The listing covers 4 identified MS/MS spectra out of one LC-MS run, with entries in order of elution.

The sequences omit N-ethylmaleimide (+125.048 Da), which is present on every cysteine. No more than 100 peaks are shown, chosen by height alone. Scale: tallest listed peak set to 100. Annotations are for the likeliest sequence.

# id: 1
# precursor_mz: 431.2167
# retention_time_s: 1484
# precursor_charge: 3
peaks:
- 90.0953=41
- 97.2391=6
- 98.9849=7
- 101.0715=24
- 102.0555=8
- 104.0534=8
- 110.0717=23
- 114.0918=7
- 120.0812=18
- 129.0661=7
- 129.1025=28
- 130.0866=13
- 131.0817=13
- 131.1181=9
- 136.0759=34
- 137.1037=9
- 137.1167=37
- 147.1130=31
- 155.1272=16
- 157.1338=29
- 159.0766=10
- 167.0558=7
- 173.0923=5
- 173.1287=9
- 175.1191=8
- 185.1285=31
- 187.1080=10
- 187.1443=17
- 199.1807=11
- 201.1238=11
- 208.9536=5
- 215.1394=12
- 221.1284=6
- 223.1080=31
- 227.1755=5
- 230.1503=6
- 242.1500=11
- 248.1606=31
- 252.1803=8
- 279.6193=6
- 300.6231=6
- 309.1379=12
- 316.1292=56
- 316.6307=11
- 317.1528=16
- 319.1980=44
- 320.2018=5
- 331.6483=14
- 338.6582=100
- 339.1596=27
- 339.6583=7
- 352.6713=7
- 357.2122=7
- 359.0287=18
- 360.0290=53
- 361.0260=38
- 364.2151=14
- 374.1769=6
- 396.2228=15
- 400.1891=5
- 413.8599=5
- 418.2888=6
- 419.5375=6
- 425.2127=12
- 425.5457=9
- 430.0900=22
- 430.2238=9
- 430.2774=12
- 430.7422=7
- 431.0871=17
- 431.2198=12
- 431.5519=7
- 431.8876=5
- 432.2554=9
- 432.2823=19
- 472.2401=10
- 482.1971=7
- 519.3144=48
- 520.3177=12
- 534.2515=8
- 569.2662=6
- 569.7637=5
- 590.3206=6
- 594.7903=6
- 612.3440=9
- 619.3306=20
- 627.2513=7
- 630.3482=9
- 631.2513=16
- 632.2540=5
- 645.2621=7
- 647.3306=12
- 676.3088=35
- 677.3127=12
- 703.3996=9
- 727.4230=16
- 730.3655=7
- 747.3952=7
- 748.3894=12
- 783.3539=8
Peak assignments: imm(Q) at 101.0715; imm(E) at 102.0555; imm(H) at 110.0717; y_1-H2O at 129.1025; y_1-NH3 at 130.0866; imm(Y) at 136.0759; y_1 at 147.1130; y_2-H2O at 230.1503; y_2 at 248.1606; y_3 at 319.1980; y_3 M+1 at 320.2018; precursor-H2O+++ at 425.2127; precursor-H2O+++ M+1 at 425.5457; b_4 at 482.1971; y_5 at 519.3144; y_5 M+1 at 520.3177; b_5-H2O at 627.2513; y_6-NH3 at 630.3482; b_5 at 645.2621
Candidates:
1) NEHTYQSLATK: 0.99
Mods: none; Backbone bonds with an ion: 6 of 10; Measured neutral mass: 1290.628 Da

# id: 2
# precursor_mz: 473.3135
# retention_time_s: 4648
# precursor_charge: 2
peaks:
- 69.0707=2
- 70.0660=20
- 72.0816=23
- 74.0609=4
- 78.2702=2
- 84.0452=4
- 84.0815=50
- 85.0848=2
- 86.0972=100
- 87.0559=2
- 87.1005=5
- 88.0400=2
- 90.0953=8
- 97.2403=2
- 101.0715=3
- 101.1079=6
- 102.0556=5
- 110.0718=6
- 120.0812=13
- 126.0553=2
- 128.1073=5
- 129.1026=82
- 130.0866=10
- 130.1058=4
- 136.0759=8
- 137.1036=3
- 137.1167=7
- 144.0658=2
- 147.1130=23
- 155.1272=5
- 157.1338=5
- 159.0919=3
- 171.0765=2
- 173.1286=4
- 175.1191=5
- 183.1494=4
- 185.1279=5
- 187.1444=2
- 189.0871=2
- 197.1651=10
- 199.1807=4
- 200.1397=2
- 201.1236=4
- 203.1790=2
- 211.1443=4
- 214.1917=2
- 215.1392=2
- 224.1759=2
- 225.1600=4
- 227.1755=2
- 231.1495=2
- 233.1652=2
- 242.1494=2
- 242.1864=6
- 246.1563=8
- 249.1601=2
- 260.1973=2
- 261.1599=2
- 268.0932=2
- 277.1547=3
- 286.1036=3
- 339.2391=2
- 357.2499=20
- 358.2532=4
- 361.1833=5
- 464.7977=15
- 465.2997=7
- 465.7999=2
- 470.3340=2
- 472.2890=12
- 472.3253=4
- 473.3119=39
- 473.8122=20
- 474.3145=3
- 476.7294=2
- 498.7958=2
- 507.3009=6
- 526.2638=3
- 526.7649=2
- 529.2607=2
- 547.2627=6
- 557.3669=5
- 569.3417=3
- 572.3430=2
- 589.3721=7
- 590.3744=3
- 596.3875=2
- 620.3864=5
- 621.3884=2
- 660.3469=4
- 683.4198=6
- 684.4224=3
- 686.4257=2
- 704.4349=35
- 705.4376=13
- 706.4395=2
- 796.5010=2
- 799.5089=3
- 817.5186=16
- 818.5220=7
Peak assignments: imm(P) at 70.0660; imm(K-NH3) at 84.0815; imm(K-NH3) M+1 at 85.0848; imm(L/I) at 86.0972; imm(L/I) M+1 at 87.1005; a_1 at 101.1079; imm(F) at 120.0812; y_1-H2O at 129.1026; y_1-NH3 at 130.0866; y_1-H2O M+1 at 130.1058; y_1 at 147.1130; internal SL-CO at 173.1286; internal LP-CO at 183.1494; internal SL at 201.1236; internal LP at 211.1443; a_2 at 214.1917; b_2-H2O at 224.1759; b_2-NH3 at 225.1600; internal IF-CO at 233.1652; b_2 at 242.1864; y_2 at 260.1973; internal IF at 261.1599; y_3-H2O at 339.2391; y_3 at 357.2499; y_3 M+1 at 358.2532; precursor-NH3++ at 464.7977; precursor-NH3++ M+1 at 465.2997; precursor-NH3++ M+2 at 465.7999; y_4 at 470.3340; precursor++ at 473.3119; precursor++ M+1 at 473.8122; precursor++ M+2 at 474.3145; y_5 at 557.3669; b_5-NH3 at 572.3430; b_5 at 589.3721; b_5 M+1 at 590.3744; b_6 at 686.4257; y_6 at 704.4349; y_6 M+1 at 705.4376; y_6 M+2 at 706.4395; b_7 at 799.5089; y_7 at 817.5186; y_7 M+1 at 818.5220
Candidates:
1) KIFSLPIK: 0.99
Mods: none; Backbone bonds with an ion: 7 of 7; Measured neutral mass: 944.612 Da

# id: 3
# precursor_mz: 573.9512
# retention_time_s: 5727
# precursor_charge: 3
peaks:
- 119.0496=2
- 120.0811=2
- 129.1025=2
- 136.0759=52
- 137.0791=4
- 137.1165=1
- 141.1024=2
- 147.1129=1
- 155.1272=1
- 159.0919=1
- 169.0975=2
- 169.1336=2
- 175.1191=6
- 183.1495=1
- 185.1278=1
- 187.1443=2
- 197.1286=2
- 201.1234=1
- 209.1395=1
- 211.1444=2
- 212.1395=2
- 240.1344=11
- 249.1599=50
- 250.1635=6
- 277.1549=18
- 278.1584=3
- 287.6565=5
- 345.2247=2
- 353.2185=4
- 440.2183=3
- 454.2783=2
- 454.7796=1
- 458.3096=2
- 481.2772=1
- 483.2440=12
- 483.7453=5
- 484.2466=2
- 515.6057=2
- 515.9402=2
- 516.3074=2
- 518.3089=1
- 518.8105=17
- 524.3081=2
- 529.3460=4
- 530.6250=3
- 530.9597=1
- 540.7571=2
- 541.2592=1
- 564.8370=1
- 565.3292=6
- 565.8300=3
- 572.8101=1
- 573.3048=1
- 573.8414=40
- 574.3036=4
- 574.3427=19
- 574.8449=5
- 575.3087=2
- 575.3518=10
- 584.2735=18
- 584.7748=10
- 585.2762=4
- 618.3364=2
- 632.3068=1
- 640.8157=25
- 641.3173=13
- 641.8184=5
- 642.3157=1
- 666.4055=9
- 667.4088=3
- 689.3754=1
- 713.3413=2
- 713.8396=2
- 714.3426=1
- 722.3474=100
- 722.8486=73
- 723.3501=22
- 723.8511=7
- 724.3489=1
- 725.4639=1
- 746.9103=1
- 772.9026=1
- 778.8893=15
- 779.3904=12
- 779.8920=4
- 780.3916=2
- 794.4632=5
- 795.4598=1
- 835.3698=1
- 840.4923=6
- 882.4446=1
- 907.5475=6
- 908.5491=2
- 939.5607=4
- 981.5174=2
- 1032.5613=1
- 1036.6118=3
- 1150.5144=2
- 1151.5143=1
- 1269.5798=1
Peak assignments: imm(Y) at 136.0759; imm(Y) M+1 at 137.0791; y_1 at 175.1191; internal LS at 201.1234; a_2 at 249.1599; a_2 M+1 at 250.1635; b_2 at 277.1549; b_2 M+1 at 278.1584; y_4++ at 287.6565; b_3 at 440.2183; y_7++ at 483.2440; y_7++ M+1 at 483.7453; y_7++ M+2 at 484.2466; y_8++ at 540.7571; y_8++ M+1 at 541.2592; y_9++ at 584.2735; y_9++ M+1 at 584.7748; y_9++ M+2 at 585.2762; y_10-NH3++ at 632.3068; y_10++ at 640.8157; y_10++ M+1 at 641.3173; y_10++ M+2 at 641.8184; y_10++ M+3 at 642.3157; y_11-H2O++ at 713.3413; y_11-NH3++ at 713.8396; y_11-NH3++ M+1 at 714.3426; y_11++ at 722.3474; y_11++ M+1 at 722.8486; y_11++ M+2 at 723.3501; y_11++ M+3 at 723.8511; y_12++ at 778.8893; y_12++ M+1 at 779.3904; y_12++ M+2 at 779.8920; y_12++ M+3 at 780.3916; y_6-NH3 at 835.3698; y_9-NH3 at 1150.5144; y_9-NH3 M+1 at 1151.5143
Candidates:
1) YLYLSDLYDRNER: 0.99
Mods: none; Backbone bonds with an ion: 8 of 12; Measured neutral mass: 1718.832 Da

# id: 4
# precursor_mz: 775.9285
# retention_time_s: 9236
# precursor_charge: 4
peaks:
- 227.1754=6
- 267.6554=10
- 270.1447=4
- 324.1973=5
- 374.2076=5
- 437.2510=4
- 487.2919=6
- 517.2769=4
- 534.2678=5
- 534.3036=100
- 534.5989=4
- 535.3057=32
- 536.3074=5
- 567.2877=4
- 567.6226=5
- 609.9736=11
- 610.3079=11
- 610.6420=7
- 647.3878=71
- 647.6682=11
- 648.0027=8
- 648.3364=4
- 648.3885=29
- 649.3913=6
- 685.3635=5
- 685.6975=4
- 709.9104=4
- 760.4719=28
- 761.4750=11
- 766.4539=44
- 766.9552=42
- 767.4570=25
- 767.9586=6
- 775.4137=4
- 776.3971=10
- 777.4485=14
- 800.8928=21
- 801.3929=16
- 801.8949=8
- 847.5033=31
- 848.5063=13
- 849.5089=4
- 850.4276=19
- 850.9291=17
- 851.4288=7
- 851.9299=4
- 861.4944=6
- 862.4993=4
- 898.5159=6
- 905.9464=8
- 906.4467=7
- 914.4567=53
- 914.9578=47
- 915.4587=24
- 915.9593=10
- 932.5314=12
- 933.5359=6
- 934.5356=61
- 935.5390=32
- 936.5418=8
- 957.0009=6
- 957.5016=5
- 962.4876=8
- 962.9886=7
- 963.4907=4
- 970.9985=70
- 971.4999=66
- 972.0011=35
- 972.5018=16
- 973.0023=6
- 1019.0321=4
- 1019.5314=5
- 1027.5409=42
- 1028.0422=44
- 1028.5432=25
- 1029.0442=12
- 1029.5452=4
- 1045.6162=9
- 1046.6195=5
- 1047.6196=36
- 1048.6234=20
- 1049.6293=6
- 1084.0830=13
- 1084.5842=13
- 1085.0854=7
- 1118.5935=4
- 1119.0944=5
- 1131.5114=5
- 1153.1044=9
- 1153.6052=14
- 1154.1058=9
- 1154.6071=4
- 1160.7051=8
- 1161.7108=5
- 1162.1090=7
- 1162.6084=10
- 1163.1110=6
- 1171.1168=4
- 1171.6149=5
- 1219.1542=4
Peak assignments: internal II at 227.1754; y_4++ at 267.6554; y_5++ at 324.1973; internal LPY at 374.2076; y_3 at 437.2510; internal ILPY at 487.2919; y_4-NH3 at 517.2769; b_13+++ at 534.2678; y_4 at 534.3036; b_13+++ M+1 at 534.5989; y_4 M+1 at 535.3057; y_4 M+2 at 536.3074; b_14+++ at 567.2877; b_14+++ M+1 at 567.6226; b_15+++ at 609.9736; b_15+++ M+1 at 610.3079; b_15+++ M+2 at 610.6420; y_5 at 647.3878; b_16+++ at 647.6682; b_16+++ M+1 at 648.0027; b_16+++ M+2 at 648.3364; b_17+++ at 685.3635; b_17+++ M+1 at 685.6975; y_6 at 760.4719; y_6 M+1 at 761.4750; b_13++ at 800.8928; b_13++ M+1 at 801.3929; b_13++ M+2 at 801.8949; y_7 at 847.5033; y_7 M+1 at 848.5063; y_7 M+2 at 849.5089; b_14++ at 850.4276; b_14++ M+1 at 850.9291; b_14++ M+2 at 851.4288; b_14++ M+3 at 851.9299; b_15-NH3++ at 905.9464; b_15-NH3++ M+1 at 906.4467; b_15++ at 914.4567; b_15++ M+1 at 914.9578; b_15++ M+2 at 915.4587; b_15++ M+3 at 915.9593; y_8 at 934.5356; y_8 M+1 at 935.5390; y_8 M+2 at 936.5418; b_16-NH3++ at 962.4876; b_16-NH3++ M+1 at 962.9886; b_16-NH3++ M+2 at 963.4907; b_16++ at 970.9985; b_16++ M+1 at 971.4999; b_16++ M+2 at 972.0011; b_16++ M+3 at 972.5018; b_17-NH3++ at 1019.0321; b_17-NH3++ M+1 at 1019.5314; b_17++ at 1027.5409; b_17++ M+1 at 1028.0422; b_17++ M+2 at 1028.5432; b_17++ M+3 at 1029.0442; y_9 at 1047.6196; y_9 M+1 at 1048.6234; y_9 M+2 at 1049.6293; b_18++ at 1084.0830; b_18++ M+1 at 1084.5842; b_18++ M+2 at 1085.0854; b_19-H2O++ at 1118.5935; b_19-H2O++ M+1 at 1119.0944; b_9 at 1131.5114; y_10 at 1160.7051; y_10 M+1 at 1161.7108; b_20-H2O++ at 1162.1090; b_20-H2O++ M+1 at 1162.6084; b_20-H2O++ M+2 at 1163.1110; b_20++ at 1171.1168; b_20++ M+1 at 1171.6149; b_21-NH3++ at 1219.1542
Candidates:
1) VKDFCANLDKVNQVQIILSSILPYVR: 0.99
Mods: only the fixed ones; Backbone bonds with an ion: 12 of 25; Measured neutral mass: 3099.685 Da

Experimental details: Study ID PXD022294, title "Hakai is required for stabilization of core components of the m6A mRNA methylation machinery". The sample was obtained from Drosophila melanogaster. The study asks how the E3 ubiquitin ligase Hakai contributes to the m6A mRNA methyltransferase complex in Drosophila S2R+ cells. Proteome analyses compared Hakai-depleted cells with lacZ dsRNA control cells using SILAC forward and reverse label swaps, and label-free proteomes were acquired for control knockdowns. Sample conditions: strain: S2R+; material: cells; silac mix: Hakai knockdown (heavy) vs lacZ control knockdown (light), forward. The digest was prepared with trypsin. Instrument: Q Exactive Plus (fragmentation by HCD).